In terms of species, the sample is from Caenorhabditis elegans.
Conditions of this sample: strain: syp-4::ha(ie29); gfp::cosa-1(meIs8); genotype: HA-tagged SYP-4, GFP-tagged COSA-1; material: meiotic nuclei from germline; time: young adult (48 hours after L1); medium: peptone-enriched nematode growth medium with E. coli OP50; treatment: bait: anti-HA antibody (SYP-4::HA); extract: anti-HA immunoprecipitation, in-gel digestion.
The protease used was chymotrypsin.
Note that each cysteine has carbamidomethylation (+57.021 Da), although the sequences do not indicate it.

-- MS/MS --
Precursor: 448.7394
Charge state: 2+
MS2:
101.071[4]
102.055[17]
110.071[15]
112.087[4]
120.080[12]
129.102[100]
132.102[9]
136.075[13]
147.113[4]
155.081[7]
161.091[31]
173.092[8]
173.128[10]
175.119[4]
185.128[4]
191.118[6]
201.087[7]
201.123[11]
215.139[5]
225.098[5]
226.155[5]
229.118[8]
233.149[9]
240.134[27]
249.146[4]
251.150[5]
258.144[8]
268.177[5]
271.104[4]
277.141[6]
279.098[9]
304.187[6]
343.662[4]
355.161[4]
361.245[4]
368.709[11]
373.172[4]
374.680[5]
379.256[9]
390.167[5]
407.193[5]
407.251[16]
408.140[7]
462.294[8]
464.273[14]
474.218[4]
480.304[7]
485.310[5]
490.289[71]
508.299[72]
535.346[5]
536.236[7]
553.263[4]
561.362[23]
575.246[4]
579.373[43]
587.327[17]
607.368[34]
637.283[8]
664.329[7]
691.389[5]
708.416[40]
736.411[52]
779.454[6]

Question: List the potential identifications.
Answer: KYDEKTL 0.90

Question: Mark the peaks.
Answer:
- 102.055: E immonium
- 132.102: y1
- 136.075: Y immonium
- 215.139: y2-H2O
- 233.149: y2
- 361.245: y3
- 374.680: b6-NH3²⁺
- 390.167: b3-NH3
- 407.193: b3
- 490.289: y4
- 536.236: b4
- 664.329: b5

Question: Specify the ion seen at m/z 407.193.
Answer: You are looking at b3 at m/z 407.193, which corresponds to the first 3 residues (KYD), charge 1+.

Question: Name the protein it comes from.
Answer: Putative methyltransferase spot-1 (spot-1, Q10950), residues 184 to 190.